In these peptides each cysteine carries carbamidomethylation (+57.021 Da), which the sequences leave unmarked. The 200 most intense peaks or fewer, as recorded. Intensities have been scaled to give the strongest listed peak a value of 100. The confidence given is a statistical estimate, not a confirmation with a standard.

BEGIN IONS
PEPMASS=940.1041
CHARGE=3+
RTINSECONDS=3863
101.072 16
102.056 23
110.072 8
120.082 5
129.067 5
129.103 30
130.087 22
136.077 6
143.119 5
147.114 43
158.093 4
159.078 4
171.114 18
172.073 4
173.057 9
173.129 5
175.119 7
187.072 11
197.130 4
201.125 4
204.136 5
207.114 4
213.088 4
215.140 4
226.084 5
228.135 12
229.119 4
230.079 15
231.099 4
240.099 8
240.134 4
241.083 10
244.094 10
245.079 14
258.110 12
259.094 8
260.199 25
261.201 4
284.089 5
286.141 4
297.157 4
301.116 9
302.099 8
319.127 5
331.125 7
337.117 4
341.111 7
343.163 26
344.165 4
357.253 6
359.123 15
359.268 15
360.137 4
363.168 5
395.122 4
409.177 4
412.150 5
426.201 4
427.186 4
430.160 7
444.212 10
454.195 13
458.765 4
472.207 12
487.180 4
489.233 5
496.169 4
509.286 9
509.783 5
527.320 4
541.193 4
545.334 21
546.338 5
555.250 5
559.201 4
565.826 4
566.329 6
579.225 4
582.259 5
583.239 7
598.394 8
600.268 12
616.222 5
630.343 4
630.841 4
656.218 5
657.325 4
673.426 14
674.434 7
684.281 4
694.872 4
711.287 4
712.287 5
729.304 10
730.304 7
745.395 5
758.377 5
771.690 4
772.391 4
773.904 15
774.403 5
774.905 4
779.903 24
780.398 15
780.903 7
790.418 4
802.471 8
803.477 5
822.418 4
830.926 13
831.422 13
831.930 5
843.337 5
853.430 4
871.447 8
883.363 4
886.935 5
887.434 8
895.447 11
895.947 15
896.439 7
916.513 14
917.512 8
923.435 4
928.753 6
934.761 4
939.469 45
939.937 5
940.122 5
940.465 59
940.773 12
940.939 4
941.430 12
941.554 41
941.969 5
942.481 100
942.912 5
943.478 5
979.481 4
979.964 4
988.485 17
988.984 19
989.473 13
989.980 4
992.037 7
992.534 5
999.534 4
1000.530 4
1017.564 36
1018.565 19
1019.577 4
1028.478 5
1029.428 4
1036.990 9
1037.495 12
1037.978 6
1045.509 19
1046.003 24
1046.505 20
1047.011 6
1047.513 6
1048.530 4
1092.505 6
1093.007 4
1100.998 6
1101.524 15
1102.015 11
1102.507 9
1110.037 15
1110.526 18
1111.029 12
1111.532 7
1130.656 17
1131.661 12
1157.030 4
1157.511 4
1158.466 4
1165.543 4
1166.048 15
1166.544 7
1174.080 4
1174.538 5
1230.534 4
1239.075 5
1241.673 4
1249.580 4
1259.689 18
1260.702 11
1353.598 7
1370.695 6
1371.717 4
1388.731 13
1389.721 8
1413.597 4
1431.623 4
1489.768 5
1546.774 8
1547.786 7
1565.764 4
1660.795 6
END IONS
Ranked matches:
  LGGDEQENGEENGTEELTNEKGEVIK - secure
Modified residues: none
Chemical formula: C114H184N32O51
Calculated mass: 2817.2788 Da
Intensity explained: 57%
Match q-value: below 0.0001
Source protein: Septin (CDC12, A0A1D8PCY5)
Protein positions: 294-319
Taxon: Candida albicans
Precursor neutral mass: 2817.290 Da
What each peak is: 101.072 immonium Q, 102.056 immonium E, 129.103 y1-H2O, 130.087 y1-NH3, 143.119 a2, 147.114 y1, 159.078 internal GT, 171.114 b2, 172.073 internal NG, 173.057 internal GD, 187.072 internal GE, 197.130 internal LT-H2O, 201.125 internal EV-CO, 213.088 internal TE-H2O, 215.140 internal LT, 226.084 internal EN-H2O, 228.135 b3, 229.119 internal EV, 230.079 internal GGD, 231.099 internal TE, 240.099 internal EQ-H2O, 241.083 internal EE-H2O, 244.094 internal EN, 245.079 internal DE, 258.110 internal EQ, 259.094 internal EE, 260.199 y2, 261.201 y2 13C, 284.089 internal GDE-H2O, 286.141 internal GEV, 301.116 internal ENG, 302.099 internal GDE, 343.163 b4, 344.165 b4 13C, 359.123 internal GGDE, 359.268 y3, 430.160 internal GDEQ, 444.212 a5, 454.195 b5-H2O, 458.765 y8²⁺, 472.207 b5, 509.286 y9²⁺, 509.783 y9²⁺ 13C, 527.320 y5-H2O, 545.334 y5, 546.338 y5 13C, 565.826 y10²⁺, 582.259 b6-H2O, 583.239 b6-NH3, 600.268 b6, 630.343 y11²⁺, 630.841 y11²⁺ 13C, 673.426 y6, 674.434 y6 13C, 694.872 y12²⁺, 711.287 b7-H2O, 712.287 b7-NH3, 729.304 b7, 730.304 b7 13C, 745.395 y13²⁺, 773.904 y14²⁺, 774.403 y14²⁺ 13C, 774.905 y14²⁺ 13C2, 802.471 y7, 803.477 y7 13C, 822.418 y15-NH3²⁺, 830.926 y15²⁺, 831.422 y15²⁺ 13C, 831.930 y15²⁺ 13C2, 886.935 y16-NH3²⁺, 887.434 y16-NH3²⁺ 13C, 895.447 y16²⁺, 895.947 y16²⁺ 13C, 916.513 y8, 917.512 y8 13C, 979.481 y18-H2O²⁺, 979.964 y18-NH3²⁺, 988.485 y18²⁺, 988.984 y18²⁺ 13C, 1000.530 y9-NH3, 1017.564 y9, 1018.565 y9 13C, 1019.577 y9 13C2, 1029.428 b10, 1036.990 y19-NH3²⁺, 1037.495 y19-NH3²⁺ 13C, 1045.509 y19²⁺, 1046.003 y19²⁺ 13C, 1046.505 y19²⁺ 13C2, 1047.011 y19²⁺ 13C3, 1101.524 y20-NH3²⁺, 1110.037 y20²⁺, 1130.656 y10, 1131.661 y10 13C, 1158.466 b11, 1165.543 y21-NH3²⁺, 1230.534 b23²⁺, 1241.673 y11-H2O, 1259.689 y11, 1260.702 y11 13C, 1371.717 y12-NH3, 1388.731 y12, 1489.768 y13

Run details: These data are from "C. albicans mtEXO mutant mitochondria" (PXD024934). Organism(s): Candida albicans. The sample: material: isolated mitochondria; extract: FASP trypsin digest. Proteins were cut into peptides with trypsin. Mass spectrometer LTQ Orbitrap Elite, fragmentation HCD.